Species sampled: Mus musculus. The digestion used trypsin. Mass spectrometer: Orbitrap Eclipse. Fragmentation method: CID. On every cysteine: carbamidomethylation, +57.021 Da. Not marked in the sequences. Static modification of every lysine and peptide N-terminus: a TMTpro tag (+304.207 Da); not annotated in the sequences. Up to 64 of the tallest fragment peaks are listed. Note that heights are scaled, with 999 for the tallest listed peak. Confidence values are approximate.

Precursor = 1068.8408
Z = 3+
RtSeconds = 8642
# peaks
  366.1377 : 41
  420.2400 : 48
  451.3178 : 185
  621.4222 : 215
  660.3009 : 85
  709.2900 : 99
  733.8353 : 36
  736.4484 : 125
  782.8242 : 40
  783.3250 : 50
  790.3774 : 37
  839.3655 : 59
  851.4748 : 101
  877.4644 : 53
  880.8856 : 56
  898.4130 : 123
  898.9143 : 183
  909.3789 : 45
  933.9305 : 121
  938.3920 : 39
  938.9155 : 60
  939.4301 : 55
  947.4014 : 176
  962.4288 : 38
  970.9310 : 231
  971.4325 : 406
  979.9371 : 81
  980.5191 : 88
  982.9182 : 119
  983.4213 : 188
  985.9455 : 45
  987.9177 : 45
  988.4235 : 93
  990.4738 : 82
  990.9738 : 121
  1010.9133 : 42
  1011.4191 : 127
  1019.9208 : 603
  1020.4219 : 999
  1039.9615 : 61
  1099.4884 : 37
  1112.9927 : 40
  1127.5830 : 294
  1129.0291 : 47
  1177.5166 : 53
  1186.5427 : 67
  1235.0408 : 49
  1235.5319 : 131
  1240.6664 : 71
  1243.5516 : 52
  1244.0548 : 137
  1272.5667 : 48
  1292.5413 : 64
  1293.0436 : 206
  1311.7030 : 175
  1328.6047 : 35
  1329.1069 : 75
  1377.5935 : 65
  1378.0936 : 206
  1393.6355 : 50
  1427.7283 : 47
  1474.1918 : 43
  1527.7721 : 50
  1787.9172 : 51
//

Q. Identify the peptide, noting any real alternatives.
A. DSVRDS(+79.97)EEDFLTDAIFEDDGIK
Confidence in the match: 0.95
Other possibilities: DS(+79.97)VRDSEEDFLTDAIFEDDGIK (prob. 0.05)
Same sequence; the site is what is uncertain.

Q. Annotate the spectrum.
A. 420.2400 b1, 451.3178 y1, 621.4222 y3, 660.3009 b9-H3PO4++, 709.2900 b9++, 733.8353 b10-H3PO4++, 736.4484 y4, 782.8242 b10++, 783.3250 b10++ M+1, 790.3774 b11-H3PO4++, 839.3655 b11++, 851.4748 y5, 877.4644 b5, 880.8856 b12-H2O++, 898.4130 b13-H3PO4++, 898.9143 b13-H3PO4++ M+1, 933.9305 b14-H3PO4++, 938.3920 b13-H2O++, 947.4014 b13++, 980.5191 y6, 982.9182 b14++, 983.4213 b14++ M+1, 990.4738 b15-H3PO4++, 990.9738 b15-H3PO4++ M+1, 1112.9927 b16++, 1127.5830 y7, 1177.5166 b17++, 1235.0408 b18++, 1235.5319 b18++ M+1, 1240.6664 y8, 1243.5516 b19-H3PO4++, 1244.0548 b19-H3PO4++ M+1, 1292.5413 b19++, 1311.7030 y9, 1328.6047 b21-H3PO4++, 1329.1069 b21-H3PO4++ M+1, 1377.5935 b21++, 1378.0936 b21++ M+1, 1527.7721 y11, 1787.9172 y13

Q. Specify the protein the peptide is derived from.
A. Caspase-1 (Casp1, P29452), residues 296 to 317.

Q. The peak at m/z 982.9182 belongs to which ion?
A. m/z 982.9182, ion b14++, the first 14 residues (DSVRDSEEDFLTDA), charge 2+.